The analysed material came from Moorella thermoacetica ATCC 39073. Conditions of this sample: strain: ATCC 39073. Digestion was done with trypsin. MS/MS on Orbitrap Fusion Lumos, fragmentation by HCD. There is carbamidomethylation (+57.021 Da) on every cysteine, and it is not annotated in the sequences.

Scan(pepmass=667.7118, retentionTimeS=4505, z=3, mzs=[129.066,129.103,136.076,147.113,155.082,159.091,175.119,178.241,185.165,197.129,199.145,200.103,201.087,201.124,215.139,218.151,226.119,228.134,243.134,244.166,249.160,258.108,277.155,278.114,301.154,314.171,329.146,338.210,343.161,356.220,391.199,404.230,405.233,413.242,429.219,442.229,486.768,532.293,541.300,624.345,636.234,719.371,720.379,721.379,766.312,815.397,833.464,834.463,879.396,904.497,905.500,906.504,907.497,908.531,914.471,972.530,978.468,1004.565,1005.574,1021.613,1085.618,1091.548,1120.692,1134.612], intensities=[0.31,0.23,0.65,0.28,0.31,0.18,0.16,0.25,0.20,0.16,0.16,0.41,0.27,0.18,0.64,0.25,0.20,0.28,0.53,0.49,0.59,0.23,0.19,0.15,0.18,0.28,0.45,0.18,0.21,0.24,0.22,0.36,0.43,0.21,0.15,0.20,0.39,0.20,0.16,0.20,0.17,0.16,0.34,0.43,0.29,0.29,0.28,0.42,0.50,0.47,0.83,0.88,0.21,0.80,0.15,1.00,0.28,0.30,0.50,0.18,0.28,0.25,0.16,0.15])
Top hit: IYNLDVVVIPTNKPM[Oxidation]IR - 90%
Formula: C91H153N23O25S
Share of listed intensity explained: 32%
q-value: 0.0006
Precursor neutral mass: 2000.114 Da
Residues the ladder does not order: I1-Y2, L4-V8, P10-K13, P14-I16
Assignments:
136.076,imm(Y)
175.119,y1
249.160,a2
277.155,b2
314.171,int. DVV
343.161,int. NLD
391.199,b3
413.242,int. DVVV
442.229,int. NLDV
486.768,y8^2
532.293,y4
905.500,b16-NH3^2
908.531,y8-CH4SO
972.530,y8
1021.613,y9-CH4SO
1085.618,y9
1120.692,y10-CH4SO